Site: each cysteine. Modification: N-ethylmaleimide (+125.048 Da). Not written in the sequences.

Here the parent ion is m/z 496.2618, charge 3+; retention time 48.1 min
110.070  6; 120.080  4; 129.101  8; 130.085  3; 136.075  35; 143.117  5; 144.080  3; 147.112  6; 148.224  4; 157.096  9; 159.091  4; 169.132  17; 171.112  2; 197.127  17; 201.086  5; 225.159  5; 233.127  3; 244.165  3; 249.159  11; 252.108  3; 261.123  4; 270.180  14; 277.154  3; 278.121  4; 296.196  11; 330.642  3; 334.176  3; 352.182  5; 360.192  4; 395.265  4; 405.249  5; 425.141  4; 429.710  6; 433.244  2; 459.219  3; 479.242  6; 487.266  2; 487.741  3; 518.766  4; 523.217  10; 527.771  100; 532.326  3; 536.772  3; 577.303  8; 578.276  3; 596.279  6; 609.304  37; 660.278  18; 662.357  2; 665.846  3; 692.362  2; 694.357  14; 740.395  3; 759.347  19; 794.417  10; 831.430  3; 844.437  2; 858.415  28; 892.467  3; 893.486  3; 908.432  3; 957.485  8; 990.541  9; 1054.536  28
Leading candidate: VGLYPVVVHGM[Oxidation]GDK
Reliability: firm
Runners-up: n/a
Theoretical neutral mass: 1485.7650 Da | Precursor error: -1.0 ppm | Share of listed intensity explained: 88% | Backbone bonds with an ion: 10 of 13 | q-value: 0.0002 | Order not shown by the fragments: G10-D13
Labelled peaks:
H immonium: 110.070
a2: 129.101
y1-NH3: 130.085
Y immonium: 136.075
internal-GL-CO: 143.117
y1: 147.112
b2: 157.096
internal-PV-CO: 169.132
internal-GL: 171.112
internal-PV: 197.127
internal-YP-CO: 233.127
internal-LY-CO: 249.159
internal-YP: 261.123
b3: 270.180
internal-LY: 277.154
internal-PVV: 296.196
y6(2+): 330.642
internal-GLY: 334.176
internal-YPV: 360.192
internal-PVVV: 395.265
a4: 405.249
y8(2+): 429.710
b4: 433.244
y5-CH4SO: 459.219
y9(2+): 479.242
y10-H2O(2+): 518.766
y5: 523.217
y10(2+): 527.771
internal-PVVVH: 532.326
y11-CH4SO(2+): 577.303
y6-CH4SO: 596.279
y11(2+): 609.304
y6: 660.278
y13-CH4SO(2+): 662.357
y12(2+): 665.846
y13(2+): 694.357
y7: 759.347
y8-CH4SO: 794.417
y8: 858.415
y9-CH4SO: 893.486
y9: 957.485
y10-CH4SO: 990.541
y10: 1054.536

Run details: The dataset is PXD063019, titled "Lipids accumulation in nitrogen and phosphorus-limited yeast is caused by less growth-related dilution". Species listed for the study: Yarrowia lipolytica and Rhodotorula toruloides. Sample details: strain: IFO0880; material: cells; method: label-free data-dependent acquisition, Orbitrap Fusion Lumos. The digesting enzyme was trypsin. Acquired with HCD fragmentation.